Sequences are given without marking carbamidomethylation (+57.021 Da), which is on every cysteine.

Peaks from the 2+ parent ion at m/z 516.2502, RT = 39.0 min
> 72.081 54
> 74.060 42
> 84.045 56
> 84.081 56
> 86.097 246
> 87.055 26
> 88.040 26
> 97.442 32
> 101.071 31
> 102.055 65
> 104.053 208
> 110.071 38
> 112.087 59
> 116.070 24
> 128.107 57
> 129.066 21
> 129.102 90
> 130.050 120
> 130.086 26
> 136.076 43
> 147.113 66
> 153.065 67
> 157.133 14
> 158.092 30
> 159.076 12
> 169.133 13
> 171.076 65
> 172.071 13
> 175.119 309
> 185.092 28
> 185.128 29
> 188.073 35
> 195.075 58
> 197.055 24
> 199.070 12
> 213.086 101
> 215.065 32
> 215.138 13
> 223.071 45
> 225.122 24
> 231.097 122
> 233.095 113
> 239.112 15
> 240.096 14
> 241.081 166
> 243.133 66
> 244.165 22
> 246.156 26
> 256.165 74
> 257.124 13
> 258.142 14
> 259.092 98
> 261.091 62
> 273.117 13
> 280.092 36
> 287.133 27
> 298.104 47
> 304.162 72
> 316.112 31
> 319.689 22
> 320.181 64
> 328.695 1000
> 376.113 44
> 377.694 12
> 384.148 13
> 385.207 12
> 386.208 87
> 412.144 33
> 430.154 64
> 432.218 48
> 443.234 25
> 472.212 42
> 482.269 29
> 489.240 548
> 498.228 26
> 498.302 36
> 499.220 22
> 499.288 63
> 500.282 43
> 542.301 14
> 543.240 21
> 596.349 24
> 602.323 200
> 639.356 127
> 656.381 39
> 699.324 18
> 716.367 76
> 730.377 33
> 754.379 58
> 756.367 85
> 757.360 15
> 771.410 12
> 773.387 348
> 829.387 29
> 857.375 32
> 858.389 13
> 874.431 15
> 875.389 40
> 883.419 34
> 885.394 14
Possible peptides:
  MEDPVRER - high
Molecular formula: C41H70N14O15S
Error: -0.7 ppm
Explained intensity: 40%
Bond coverage: 4 of 7
Taxon: Mus musculus
Precursor neutral mass: 1030.486 Da
Residues whose order the peaks leave open: M1-E2, P4-R6
Matched peaks: [(72.08, "Imm-V"), (84.05, "Imm-E-H2O"), (88.04, "Imm-D"), (102.06, "Imm-E"), (104.05, "Imm-M"), (112.09, "Imm-R-NH3"), (158.09, "y1-NH3"), (175.12, "y1"), (233.10, "a2"), (261.09, "b2"), (287.13, "y2-NH3"), (304.16, "y2"), (319.69, "y5-H2O^2"), (320.18, "y5-NH3^2"), (328.70, "y5^2"), (376.11, "b3"), (377.69, "y6-NH3^2"), (386.21, "y6^2"), (443.23, "y3-NH3"), (482.27, "int PVRE"), (542.30, "y4-NH3"), (639.36, "y5-NH3"), (656.38, "y5"), (754.38, "y6-NH3"), (771.41, "y6"), (829.39, "a7"), (857.38, "b7"), (883.42, "y7-NH3")]

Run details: The material is from Mus musculus. The sample: material: whole brain lysate immunoprecipitate; treatment: anti-Gαo IP, GDP; dose: 100 µM nucleotide; extract: gel plug in-gel tryptic digest. The peptides result from digestion with trypsin. Precursors were fragmented using HCD; instrument: Q Exactive Plus.